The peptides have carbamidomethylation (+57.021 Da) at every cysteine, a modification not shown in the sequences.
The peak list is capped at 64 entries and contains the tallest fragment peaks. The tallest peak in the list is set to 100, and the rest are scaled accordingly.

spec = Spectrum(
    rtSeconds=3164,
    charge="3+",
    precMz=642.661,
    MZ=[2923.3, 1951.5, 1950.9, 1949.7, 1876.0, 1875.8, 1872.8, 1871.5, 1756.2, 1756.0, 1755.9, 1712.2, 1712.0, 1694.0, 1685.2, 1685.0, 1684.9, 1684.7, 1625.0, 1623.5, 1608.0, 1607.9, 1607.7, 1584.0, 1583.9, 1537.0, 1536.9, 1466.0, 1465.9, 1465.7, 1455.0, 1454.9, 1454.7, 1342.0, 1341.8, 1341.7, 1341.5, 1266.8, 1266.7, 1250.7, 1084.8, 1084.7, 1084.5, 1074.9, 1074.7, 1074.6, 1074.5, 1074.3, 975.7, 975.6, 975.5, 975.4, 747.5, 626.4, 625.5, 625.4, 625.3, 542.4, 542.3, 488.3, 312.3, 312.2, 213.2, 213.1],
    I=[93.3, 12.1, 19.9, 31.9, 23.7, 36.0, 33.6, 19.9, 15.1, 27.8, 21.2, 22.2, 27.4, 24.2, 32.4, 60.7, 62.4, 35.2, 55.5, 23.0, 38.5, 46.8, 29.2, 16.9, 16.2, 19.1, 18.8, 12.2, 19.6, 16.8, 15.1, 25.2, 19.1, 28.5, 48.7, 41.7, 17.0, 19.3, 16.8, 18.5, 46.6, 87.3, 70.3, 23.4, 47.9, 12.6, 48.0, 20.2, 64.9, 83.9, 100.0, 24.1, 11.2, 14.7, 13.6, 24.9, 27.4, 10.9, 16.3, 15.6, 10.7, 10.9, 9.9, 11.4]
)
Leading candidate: LTQELGREPNADEIANR, probability 30%
Neutral mass: 1924.961 Da
Peak labels: 1341.8: y12+ | 1454.9: y13+ | 1584.0: y14+ | 1712.0: y15+ | 1266.8: y11-H2O+ | 1694.0: y15-H2O+ | 625.3: b6-NH3+

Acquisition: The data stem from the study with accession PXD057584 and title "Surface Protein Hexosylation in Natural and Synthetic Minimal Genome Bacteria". The study's record names Mycoplasmoides genitalium G37 and Mycoplasma mycoides subsp. capri str. GM12. Sample details: strain: JCVI-Syn3A; material: membrane-enriched cell fraction; genotype: synthetic minimal genome; medium: SP4 medium with 3 mg/mL maltose; time: stationary phase; extract: trypsin/Lys-C digest, C18 cleanup. Enzymatic digestion was performed using trypsin. The spectra were recorded on LTQ Orbitrap Velos Pro. Fragment m/z values are accurate only to about 0.5.